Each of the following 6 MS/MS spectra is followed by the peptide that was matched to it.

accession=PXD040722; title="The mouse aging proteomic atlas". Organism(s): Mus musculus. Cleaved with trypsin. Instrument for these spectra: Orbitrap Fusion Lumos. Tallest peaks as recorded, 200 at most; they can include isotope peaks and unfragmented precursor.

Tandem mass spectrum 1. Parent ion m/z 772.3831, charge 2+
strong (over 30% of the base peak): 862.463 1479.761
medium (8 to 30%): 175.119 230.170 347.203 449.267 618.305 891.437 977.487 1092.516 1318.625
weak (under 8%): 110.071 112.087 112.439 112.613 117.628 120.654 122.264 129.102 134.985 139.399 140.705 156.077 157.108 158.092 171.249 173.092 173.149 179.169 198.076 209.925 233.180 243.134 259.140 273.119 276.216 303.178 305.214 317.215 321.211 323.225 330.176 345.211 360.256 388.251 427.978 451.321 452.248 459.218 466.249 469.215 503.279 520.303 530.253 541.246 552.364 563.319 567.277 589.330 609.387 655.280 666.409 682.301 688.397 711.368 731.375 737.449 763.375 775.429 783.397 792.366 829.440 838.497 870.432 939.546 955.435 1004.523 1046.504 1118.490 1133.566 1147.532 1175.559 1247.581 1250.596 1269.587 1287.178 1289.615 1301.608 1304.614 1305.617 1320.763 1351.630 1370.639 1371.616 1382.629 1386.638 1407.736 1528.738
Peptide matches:
* [TMTpro]-M[Oxidation]DDSSVLEATR 99%
Calculated mass: 1542.7520 Da
Mass error: -0.2 ppm
Bonds covered: 8 of 10
Peak labels: {"175.119": "y1", "347.203": "y3", "589.330": "y5", "688.397": "y6", "775.429": "y7", "862.463": "y8", "977.487": "y9", "1092.516": "y10", "452.248": "b1", "567.277": "b2", "682.301": "b3", "955.435": "b6", "157.108": "y1-H2O", "158.092": "y1-NH3", "259.140": "y2-NH3", "330.176": "y3-NH3", "459.218": "y4-NH3", "503.279": "b2-CH4SO", "618.305": "b3-CH4SO", "792.366": "b5-CH4SO", "891.437": "b6-CH4SO", "1004.523": "b7-CH4SO", "1133.566": "b8-CH4SO", "1250.596": "b9-H2O", "1351.630": "b10-H2O", "763.375": "parent-H2O++", "112.087": "R-NH3 immonium", "305.214": "cleaved tag"}

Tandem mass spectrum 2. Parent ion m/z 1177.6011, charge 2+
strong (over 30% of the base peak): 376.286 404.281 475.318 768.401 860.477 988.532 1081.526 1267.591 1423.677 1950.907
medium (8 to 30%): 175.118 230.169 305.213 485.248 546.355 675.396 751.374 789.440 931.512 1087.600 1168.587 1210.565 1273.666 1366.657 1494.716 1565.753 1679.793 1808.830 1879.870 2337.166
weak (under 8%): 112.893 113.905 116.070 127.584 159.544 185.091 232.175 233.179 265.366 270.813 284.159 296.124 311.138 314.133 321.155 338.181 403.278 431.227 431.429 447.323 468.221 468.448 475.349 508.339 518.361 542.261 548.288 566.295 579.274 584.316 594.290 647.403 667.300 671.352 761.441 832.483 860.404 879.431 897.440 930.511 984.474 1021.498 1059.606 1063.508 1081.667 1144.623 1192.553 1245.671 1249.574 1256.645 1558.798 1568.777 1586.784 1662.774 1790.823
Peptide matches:
* [TMTpro]-VAAENAAGVGEPSEPSVFYR 99%
Calculated mass: 2353.1875 Da
Mass error: +0.1 ppm
Bonds covered: 19 of 19
Peak labels: {"175.118": "y1", "338.181": "y2", "485.248": "y3", "584.316": "y4", "671.352": "y5", "768.401": "y6", "897.440": "y7", "984.474": "y8", "1081.526": "y9", "1210.565": "y10", "1267.591": "y11", "1366.657": "y12", "1423.677": "y13", "1494.716": "y14", "1565.753": "y15", "1679.793": "y16", "1808.830": "y17", "1879.870": "y18", "1950.907": "y19", "404.281": "b1", "475.318": "b2", "546.355": "b3", "675.396": "b4", "789.440": "b5", "860.477": "b6", "931.512": "b7", "988.532": "b8", "1087.600": "b9", "1144.623": "b10", "1273.666": "b11", "1586.784": "b14", "321.155": "y2-NH3", "468.221": "y3-NH3", "751.374": "y6-NH3", "879.431": "y7-H2O", "1063.508": "y9-H2O", "1192.553": "y10-H2O", "1249.574": "y11-H2O", "1662.774": "y16-NH3", "1790.823": "y17-H2O", "1256.645": "b11-NH3", "1568.777": "b14-H2O", "376.286": "a1", "447.323": "a2", "518.361": "a3", "647.403": "a4", "761.441": "a5", "832.483": "a6", "1059.606": "a9", "1245.671": "a11", "1558.798": "a14", "1168.587": "parent-H2O++", "185.091": "int. PS", "284.159": "int. PSV", "296.124": "int. EPS-H2O", "311.138": "int. FY", "314.133": "int. EPS", "431.227": "int. PSVF", "594.290": "int. PSVFY", "305.213": "cleaved tag"}

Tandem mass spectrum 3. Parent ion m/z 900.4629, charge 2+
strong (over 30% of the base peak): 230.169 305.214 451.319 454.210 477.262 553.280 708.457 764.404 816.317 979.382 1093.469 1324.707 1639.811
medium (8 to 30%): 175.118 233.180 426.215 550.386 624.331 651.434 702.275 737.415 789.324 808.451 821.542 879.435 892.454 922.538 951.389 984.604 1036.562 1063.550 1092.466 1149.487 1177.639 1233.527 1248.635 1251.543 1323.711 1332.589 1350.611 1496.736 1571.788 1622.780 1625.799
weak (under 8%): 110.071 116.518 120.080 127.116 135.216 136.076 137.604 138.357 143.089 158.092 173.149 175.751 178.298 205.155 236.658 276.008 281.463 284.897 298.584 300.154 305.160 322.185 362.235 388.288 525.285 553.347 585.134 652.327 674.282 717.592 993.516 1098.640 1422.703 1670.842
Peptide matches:
* [+304.2071]-C[+45.9877]VC[+45.9877]NYLGTVK[+304.2071] 90%
Peak labels: {"451.319": "y1", "550.386": "y2", "651.434": "y3", "708.457": "y4", "821.542": "y5", "984.604": "y6", "1098.640": "y7", "624.331": "y8++", "454.210": "b1", "553.280": "b2", "702.275": "b3", "816.317": "b4", "979.382": "b5", "1092.466": "b6", "1149.487": "b7", "426.215": "a1", "525.285": "a2", "674.282": "a3", "951.389": "a5", "136.076": "Y immonium", "305.214": "cleaved tag"}

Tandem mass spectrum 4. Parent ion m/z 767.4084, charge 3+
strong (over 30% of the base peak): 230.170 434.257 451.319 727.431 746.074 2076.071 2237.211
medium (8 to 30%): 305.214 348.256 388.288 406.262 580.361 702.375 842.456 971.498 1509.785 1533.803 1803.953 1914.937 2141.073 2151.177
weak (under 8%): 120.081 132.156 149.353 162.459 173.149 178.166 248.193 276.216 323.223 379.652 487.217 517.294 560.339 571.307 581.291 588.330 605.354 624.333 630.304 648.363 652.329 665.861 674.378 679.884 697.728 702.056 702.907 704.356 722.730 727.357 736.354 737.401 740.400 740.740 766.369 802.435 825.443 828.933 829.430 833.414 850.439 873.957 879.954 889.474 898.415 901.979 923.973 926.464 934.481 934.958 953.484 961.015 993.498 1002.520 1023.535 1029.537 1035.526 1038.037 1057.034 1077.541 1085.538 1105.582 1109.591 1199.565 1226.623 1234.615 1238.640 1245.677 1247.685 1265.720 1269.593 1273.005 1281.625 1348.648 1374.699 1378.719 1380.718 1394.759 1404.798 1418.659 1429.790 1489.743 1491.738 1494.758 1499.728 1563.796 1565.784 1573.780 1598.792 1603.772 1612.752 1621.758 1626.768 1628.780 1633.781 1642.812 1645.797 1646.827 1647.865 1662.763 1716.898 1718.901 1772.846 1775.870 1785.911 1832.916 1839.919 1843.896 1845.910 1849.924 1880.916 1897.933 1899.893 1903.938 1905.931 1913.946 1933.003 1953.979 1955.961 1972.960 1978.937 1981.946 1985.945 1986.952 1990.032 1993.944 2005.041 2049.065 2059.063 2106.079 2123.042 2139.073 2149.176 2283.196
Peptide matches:
* [TMTpro]-EM[Oxidation]ANMK[TMTpro]EDFEK[TMTpro] 99%
Calculated mass: 2299.2010 Da
Mass error: +1.0 ppm
Bonds covered: 8 of 10
Peak labels: {"451.319": "y1", "580.361": "y2", "727.431": "y3", "842.456": "y4", "971.498": "y5", "434.257": "b1", "581.291": "b2", "652.329": "b3", "1573.780": "b8", "953.484": "y5-H2O", "517.294": "b2-CH4SO", "588.330": "b3-CH4SO", "702.375": "b4-CH4SO", "833.414": "b5-CH4SO", "1265.720": "b6-CH4SO", "1394.759": "b7-CH4SO", "1509.785": "b8-CH4SO", "406.262": "a1", "624.333": "a3", "746.074": "parent-CH4SO+++", "120.081": "F immonium", "305.214": "cleaved tag"}

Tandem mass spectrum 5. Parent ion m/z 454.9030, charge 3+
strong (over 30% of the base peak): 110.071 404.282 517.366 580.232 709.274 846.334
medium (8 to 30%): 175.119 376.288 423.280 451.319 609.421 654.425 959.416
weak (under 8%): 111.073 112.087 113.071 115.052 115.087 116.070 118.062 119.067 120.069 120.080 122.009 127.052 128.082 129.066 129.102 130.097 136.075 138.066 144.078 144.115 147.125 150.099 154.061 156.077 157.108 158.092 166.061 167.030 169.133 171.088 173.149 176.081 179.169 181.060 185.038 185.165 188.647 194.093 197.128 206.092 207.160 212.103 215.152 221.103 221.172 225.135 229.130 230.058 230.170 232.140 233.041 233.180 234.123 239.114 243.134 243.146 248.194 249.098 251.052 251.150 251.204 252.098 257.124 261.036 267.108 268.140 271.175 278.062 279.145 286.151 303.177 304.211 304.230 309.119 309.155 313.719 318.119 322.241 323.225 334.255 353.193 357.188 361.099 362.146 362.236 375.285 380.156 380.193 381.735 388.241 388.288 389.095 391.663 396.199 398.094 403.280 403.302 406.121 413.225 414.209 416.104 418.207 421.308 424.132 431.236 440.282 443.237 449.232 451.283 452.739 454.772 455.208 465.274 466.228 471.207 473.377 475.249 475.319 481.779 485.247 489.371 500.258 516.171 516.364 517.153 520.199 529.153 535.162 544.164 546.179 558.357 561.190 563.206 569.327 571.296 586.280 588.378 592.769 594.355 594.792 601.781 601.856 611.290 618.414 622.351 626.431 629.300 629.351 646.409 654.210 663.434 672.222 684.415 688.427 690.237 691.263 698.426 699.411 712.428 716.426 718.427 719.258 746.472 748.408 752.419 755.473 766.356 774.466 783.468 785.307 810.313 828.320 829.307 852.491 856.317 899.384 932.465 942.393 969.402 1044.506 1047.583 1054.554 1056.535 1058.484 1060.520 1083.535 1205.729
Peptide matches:
* [+304.2071]-VIHEC[+45.9877]QQR 90%
Peak labels: {"175.119": "y1", "303.177": "y2", "431.236": "y3", "580.232": "y4", "709.274": "y5", "846.334": "y6", "959.416": "y7", "404.282": "b1", "517.366": "b2", "654.425": "b3", "783.468": "b4", "932.465": "b5", "1060.520": "b6", "594.792": "b7++", "157.108": "y1-H2O", "158.092": "y1-NH3", "286.151": "y2-NH3", "413.225": "y3-H2O", "414.209": "y3-NH3", "563.206": "y4-NH3", "691.263": "y5-H2O", "828.320": "y6-H2O", "829.307": "y6-NH3", "942.393": "y7-NH3", "471.207": "y7-H2O++", "586.280": "b7-NH3++", "376.288": "a1", "489.371": "a2", "626.431": "a3", "755.473": "a4", "449.232": "parent-NH3+++", "229.130": "int. QQ-CO", "239.114": "int. HE-CO", "249.098": "int. HE-H2O", "251.150": "int. IH", "257.124": "int. QQ", "267.108": "int. HE", "278.062": "int. C[+45.9877]Q", "380.193": "int. IHE", "398.094": "int. HEC[+45.9877]-H2O", "406.121": "int. C[+45.9877]QQ", "416.104": "int. HEC[+45.9877]", "535.162": "int. EC[+45.9877]QQ", "544.164": "int. HEC[+45.9877]Q", "110.071": "H immonium", "112.087": "R-NH3 immonium", "111.073": "H immonium iso1"}

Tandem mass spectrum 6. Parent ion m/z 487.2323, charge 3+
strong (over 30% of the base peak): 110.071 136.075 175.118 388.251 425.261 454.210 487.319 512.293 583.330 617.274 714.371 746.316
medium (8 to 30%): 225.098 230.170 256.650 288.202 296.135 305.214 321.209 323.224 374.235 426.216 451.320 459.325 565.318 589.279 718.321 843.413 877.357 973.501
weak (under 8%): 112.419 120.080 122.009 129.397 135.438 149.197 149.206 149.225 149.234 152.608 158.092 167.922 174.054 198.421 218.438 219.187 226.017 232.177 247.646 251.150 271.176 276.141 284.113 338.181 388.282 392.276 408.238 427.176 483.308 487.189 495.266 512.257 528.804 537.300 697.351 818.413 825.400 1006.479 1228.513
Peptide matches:
* [+304.2071]-C[+45.9877]YEMASHLR 90%
Peak labels: {"175.118": "y1", "288.202": "y2", "425.261": "y3", "512.293": "y4", "256.650": "y4++", "583.330": "y5", "714.371": "y6", "843.413": "y7", "1006.479": "y8", "454.210": "b1", "617.274": "b2", "746.316": "b3", "877.357": "b4", "158.092": "y1-NH3", "271.176": "y2-NH3", "408.238": "y3-NH3", "495.266": "y4-NH3", "247.646": "y4-H2O++", "565.318": "y5-H2O", "825.400": "y7-H2O", "426.216": "a1", "589.279": "a2", "718.321": "a3", "225.098": "int. SH", "251.150": "int. HL", "296.135": "int. ASH", "338.181": "int. SHL", "427.176": "int. MASH", "110.071": "H immonium", "136.075": "Y immonium", "305.214": "cleaved tag"}